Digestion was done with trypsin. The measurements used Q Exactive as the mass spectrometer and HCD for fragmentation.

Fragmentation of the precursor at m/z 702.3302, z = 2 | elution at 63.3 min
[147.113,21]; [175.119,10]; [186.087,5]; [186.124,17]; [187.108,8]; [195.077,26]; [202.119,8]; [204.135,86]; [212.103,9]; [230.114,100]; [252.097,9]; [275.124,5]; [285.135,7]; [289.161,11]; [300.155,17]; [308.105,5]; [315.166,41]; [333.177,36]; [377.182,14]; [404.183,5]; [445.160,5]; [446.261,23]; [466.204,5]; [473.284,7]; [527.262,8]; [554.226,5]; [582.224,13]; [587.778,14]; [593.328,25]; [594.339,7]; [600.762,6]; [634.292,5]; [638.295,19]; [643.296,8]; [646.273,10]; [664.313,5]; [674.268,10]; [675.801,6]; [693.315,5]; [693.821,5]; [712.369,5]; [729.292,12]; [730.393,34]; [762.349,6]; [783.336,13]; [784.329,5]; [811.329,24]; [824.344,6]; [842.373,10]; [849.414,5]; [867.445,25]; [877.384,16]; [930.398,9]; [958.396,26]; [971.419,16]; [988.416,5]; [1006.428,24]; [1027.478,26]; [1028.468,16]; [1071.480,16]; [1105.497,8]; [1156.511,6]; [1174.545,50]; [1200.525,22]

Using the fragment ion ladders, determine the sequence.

In neutral form, the 2+ precursor at m/z 702.3302 has a mass of 1402.646 Da.

Reading the y ions from the C-terminus, with water plus a proton (19.018) as the start:
y1 147.113: +128.095 = K
y2 204.135: +57.022 = G
y3 333.177: +129.042 = E
y4 446.261: +113.084 = L/I
y5 593.328: +147.067 = F
y6 730.393: +137.065 = H
y7 867.445: +137.052 = H
y8 1027.478: +160.033 = C(+57.02)
y9 1174.545: +147.067 = F
Gap between the last y ion and the whole peptide (MH+): 229.11 = tentatively Q + T, order unknown

b ions in order from the N-terminus, measured from a proton (1.007):
b2 230.114: +229.107 = tentatively Q + T, order unknown
b3 377.182: +147.068 = F
b5 674.268: +297.086 = tentatively C(+57.02) + H, order unknown
b6 811.329: +137.061 = H
b7 958.396: +147.067 = F
b8 1071.480: +113.084 = L/I
b9 1200.525: +129.045 = E
End of the b ladder to MH+ - H2O: 185.12 = tentatively G + K, order unknown

Putting the steps together: [gap 229.107]FC(+57.02)HHFLEGK. This is not a full sequence. Read L as L or I.

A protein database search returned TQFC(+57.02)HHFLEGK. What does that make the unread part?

- TQ: calculated 229.106, observed 229.107
The peptide's calculated mass is 1402.645 Da.

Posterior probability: 0.99
Explained peaks:
* 147.113 = y1+
* 186.124 = y2-H2O+
* 187.108 = y2-NH3+
* 202.119 = a2+
* 204.135 = y2+
* 212.103 = b2-H2O+
* 230.114 = b2+
* 275.124 = int HH
* 285.135 = int HF
* 300.155 = int LEG
* 308.105 = int FC(+57.02)
* 315.166 = y3-H2O+
* 333.177 = y3+
* 377.182 = b3+
* 446.261 = y4+
* 527.262 = int HFLE
* 582.224 = int FC(+57.02)HH
* 587.778 = y9++
* 593.328 = y5+
* 600.762 = b9++
* 643.296 = y10-NH3++
* 646.273 = a5+
* 674.268 = b5+
* 693.821 = prec-NH3++
* 730.393 = y6+
* 783.336 = a6+
* 811.329 = b6+
* 867.445 = y7+
* 930.398 = a7+
* 958.396 = b7+
* 1027.478 = y8+
* 1071.480 = b8+
* 1174.545 = y9+
* 1200.525 = b9+